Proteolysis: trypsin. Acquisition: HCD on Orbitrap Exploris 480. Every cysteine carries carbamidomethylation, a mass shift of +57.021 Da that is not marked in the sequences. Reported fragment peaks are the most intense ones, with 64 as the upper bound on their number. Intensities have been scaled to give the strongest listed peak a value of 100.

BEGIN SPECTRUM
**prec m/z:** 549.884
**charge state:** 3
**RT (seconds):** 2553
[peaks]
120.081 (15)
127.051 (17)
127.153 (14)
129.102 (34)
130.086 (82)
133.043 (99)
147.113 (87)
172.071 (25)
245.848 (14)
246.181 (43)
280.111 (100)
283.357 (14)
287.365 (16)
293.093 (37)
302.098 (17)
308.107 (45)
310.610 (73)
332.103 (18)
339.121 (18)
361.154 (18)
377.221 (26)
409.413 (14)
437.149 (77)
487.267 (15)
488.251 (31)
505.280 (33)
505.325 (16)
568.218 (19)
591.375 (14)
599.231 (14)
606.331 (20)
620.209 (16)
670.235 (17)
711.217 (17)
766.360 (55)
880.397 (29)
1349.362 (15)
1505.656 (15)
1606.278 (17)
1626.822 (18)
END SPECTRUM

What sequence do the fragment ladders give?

Given a precursor m/z of 549.884 and a charge of 3+, the neutral mass equals 1646.630 Da.

y series, reading in from the C-terminus, initial value water plus a proton (19.018):
y1 147.113: +128.095 = K
y2 246.181: +99.068 = V
y3 377.221: +131.040 = M
y4 505.280: +128.059 = Q
y5 606.331: +101.051 = T
y6 766.360: +160.029 = C(+57.02)
y7 880.397: +114.037 = N
Gap from the last y ion to MH+: 767.24 = an unread stretch

b series, read from the N-terminus, beginning at a proton (1.007):
b2 308.107: +307.100 = possibly C(+57.02) + F
b3 437.149: +129.042 = E
b5 711.217: +274.068 = possibly C(+57.02) + N

Between the cleavages of b 711.217 and y 880.397, by the precursor mass: 57.03 = G

Putting the steps together: <gap 307.100>E<gap 274.068>GNCTQMVK. This is not a full sequence.

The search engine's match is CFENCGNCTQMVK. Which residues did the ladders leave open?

- C[+57.0215]F: calculated 307.099, observed 307.100
- NC[+57.0215]: calculated 274.074, observed 274.068
The whole peptide comes to 1646.631 Da, against 1646.630 measured.

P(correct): 99%
Peak annotations:
120.08 → immonium F
129.10 → y1-H2O+
130.09 → y1-NH3+
133.04 → a1+
147.11 → y1+
172.07 → int(GN)
246.18 → y2+
280.11 → a2+
308.11 → b2+
332.10 → int(NCG)
361.15 → int(TQM)
377.22 → y3+
437.15 → b3+
487.27 → y4-H2O+
488.25 → y4-NH3+
505.28 → y4+
606.33 → y5+
711.22 → b5+
766.36 → y6+
880.40 → y7+